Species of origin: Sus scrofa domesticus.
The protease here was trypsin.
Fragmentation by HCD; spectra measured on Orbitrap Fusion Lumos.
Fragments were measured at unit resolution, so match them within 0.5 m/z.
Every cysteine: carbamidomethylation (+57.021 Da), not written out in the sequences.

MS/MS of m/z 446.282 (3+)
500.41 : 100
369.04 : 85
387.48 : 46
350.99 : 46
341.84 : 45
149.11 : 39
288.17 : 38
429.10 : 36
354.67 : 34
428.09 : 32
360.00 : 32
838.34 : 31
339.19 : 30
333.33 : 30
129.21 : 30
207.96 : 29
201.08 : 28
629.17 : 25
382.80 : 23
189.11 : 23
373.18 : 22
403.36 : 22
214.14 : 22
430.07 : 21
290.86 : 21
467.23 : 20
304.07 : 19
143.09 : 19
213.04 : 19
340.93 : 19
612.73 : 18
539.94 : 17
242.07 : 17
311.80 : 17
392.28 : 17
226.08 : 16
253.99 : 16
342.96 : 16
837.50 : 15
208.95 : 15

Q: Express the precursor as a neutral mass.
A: (m/z − 1.00728) × 3 = 1335.824 Da.

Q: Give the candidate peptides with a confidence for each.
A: KLPQLQELVLR
Posterior probability: 0.99
Next best: nothing close

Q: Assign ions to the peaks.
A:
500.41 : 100 y4
369.04 : 85 ?
387.48 : 46 y3
350.99 : 46 ?
341.84 : 45 ?
149.11 : 39 ?
288.17 : 38 y2
429.10 : 36 ?
354.67 : 34 b6^2
428.09 : 32 ?
360.00 : 32 ?
838.34 : 31 ?
339.19 : 30 b3
333.33 : 30 ?
129.21 : 30 ?
207.96 : 29 ?
201.08 : 28 ?
629.17 : 25 y5
382.80 : 23 ?
189.11 : 23 ?
373.18 : 22 ?
403.36 : 22 ?
214.14 : 22 a2
430.07 : 21 ?
290.86 : 21 b5^2
467.23 : 20 b4
304.07 : 19 ?
143.09 : 19 ?
213.04 : 19 ?
340.93 : 19 ?
612.73 : 18 ?
539.94 : 17 ?
242.07 : 17 b2
311.80 : 17 ?
392.28 : 17 ?
226.08 : 16 ?
253.99 : 16 ?
342.96 : 16 ?
837.50 : 15 b7
208.95 : 15 ?

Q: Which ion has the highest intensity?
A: The peak at m/z 500.41 is y4: the last 4 residues (LVLR), charge 1+.

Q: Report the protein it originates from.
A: LRRNT domain-containing protein (A0A4X1SFV5), residues 187 to 197; number of other genes with the same peptide: 1.